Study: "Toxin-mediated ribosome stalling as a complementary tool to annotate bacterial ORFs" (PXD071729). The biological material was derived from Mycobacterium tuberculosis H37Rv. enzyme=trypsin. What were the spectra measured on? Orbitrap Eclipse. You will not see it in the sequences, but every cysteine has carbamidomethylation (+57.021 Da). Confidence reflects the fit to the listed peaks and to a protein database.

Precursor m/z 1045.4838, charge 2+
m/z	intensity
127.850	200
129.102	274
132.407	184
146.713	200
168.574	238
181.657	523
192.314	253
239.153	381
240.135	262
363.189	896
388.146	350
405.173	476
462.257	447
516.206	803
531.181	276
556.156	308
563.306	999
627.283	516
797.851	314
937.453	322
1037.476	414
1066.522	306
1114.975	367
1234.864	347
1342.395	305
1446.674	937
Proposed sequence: TDGNQKPDGNSGEQVTVTDK
Estimated probability: 90%
Chemical formula: C83H136N26O37 | Precursor mass error: -1.4 ppm | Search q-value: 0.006 | Source protein: Protein GrpE (grpE, P9WMT5) | Location: 2-21 | Organism: Mycobacterium tuberculosis | Stretches of unproven order: T1-D2, G3-N4, P7-V15, T18-K20
Assignments: 129.102 y1-H2O, 363.189 y3, 388.146 b4, 462.257 y4, 516.206 b5, 563.306 y5, 937.453 y18++, 1446.674 y14